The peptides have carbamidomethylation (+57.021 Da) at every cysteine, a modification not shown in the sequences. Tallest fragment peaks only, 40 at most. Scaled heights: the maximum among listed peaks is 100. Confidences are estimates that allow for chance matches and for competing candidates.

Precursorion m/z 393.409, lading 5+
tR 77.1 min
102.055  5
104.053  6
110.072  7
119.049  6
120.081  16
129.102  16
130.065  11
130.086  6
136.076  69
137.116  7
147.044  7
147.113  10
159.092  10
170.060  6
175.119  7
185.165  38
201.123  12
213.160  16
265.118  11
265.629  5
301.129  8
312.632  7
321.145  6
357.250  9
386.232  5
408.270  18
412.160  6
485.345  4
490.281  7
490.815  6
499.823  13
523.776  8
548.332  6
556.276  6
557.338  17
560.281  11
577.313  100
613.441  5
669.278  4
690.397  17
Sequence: YEYHWADGTNIKKPIK
Reliability: highly likely, 90%
PTMs: none
Molecular formula: C92H135N23O25
Bonds covered: 6 of 15
Order not fixed by the main ion series: Y1-A6, G8-I11, P14-I15
Fragment annotation:
* 147.11 = y1
* 357.25 = y3
* 485.35 = y4
* 613.44 = y5
* 499.82 = y9^2+
* 557.34 = y10^2+
* 129.10 = y1-H2O
* 130.09 = y1-NH3
* 490.82 = y9-H2O^2+
* 548.33 = y10-H2O^2+
* 265.12 = a2
* 102.06 = imm. E
* 110.07 = imm. H
* 136.08 = imm. Y
* 159.09 = imm. W

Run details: The sample under study is from Homo sapiens. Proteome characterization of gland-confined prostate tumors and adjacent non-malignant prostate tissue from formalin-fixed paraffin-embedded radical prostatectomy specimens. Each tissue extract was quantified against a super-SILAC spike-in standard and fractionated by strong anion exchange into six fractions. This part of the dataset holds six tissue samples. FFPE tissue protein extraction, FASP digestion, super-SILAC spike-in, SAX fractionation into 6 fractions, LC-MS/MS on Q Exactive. Experimental condition: material: FFPE prostate tissue; extract: whole cell protein extract; method: super-SILAC spike-in, SAX fractionation, Q Exactive. The enzyme used for digestion was trypsin. Fragmented using HCD.